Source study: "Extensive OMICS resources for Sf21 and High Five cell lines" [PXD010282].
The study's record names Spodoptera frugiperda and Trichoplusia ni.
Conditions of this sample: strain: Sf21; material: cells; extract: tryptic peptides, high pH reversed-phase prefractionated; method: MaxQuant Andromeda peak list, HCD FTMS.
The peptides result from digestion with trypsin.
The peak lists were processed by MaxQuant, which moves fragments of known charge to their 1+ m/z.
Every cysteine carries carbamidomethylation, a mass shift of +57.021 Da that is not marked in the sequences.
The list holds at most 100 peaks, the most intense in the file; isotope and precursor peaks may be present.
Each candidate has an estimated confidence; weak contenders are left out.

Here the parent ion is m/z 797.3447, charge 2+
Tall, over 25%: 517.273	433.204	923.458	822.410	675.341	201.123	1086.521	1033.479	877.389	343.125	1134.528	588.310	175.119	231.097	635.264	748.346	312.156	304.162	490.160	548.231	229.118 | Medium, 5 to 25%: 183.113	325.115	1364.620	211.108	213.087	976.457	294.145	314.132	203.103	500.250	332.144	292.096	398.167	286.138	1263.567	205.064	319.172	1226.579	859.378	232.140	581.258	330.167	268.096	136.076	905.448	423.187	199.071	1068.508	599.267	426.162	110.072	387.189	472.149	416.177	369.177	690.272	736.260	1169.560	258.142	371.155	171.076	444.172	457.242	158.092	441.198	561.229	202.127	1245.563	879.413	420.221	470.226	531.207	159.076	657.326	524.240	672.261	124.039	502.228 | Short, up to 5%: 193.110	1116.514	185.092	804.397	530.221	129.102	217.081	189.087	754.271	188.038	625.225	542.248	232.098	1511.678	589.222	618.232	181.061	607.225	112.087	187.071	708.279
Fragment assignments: 175.119 y_1 +R | 232.140 y_2 +G | 319.172 y_3 +S | 420.221 y_4 +T | 517.273 y_5 +P | 588.310 y_6 +A | 675.341 y_7 +S | 822.410 y_8 +F | 923.458 y_9 +T | 1086.521 y_10 +Y | 217.081 b_2 +ES | 158.092 y_1-NH3 | 500.250 y_5-NH3 | 657.326 y_7-H2O | 804.397 y_8-H2O | 905.448 y_9-H2O | 1068.508 y_10-H2O | 1169.560 y_11-CH4SO | 1226.579 y_12-CH4SO | 199.071 b_2-H2O | 343.125 b_4-H2O | 444.172 b_5-CH4SO | 490.160 b_5-H2O | 708.279 b_7-CH4SO | 754.271 b_7-H2O | 189.087 a_2 | 286.138 int PTS | 292.096 int SGM[Oxidation] | 112.087 immonium R-NH3 | 136.076 immonium Y
Best hit: ESSGM[Oxidation]YTFSAPTSGR [99%]
Modified residues: oxidation on M5
Chemical formula: C66H100N18O26S
Theoretical neutral mass: 1592.6777 Da
Matched intensity: 41%
Cleavages seen: 11 of 14
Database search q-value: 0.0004
Taxon: Spodoptera frugiperda
Neutral mass: 1592.675 Da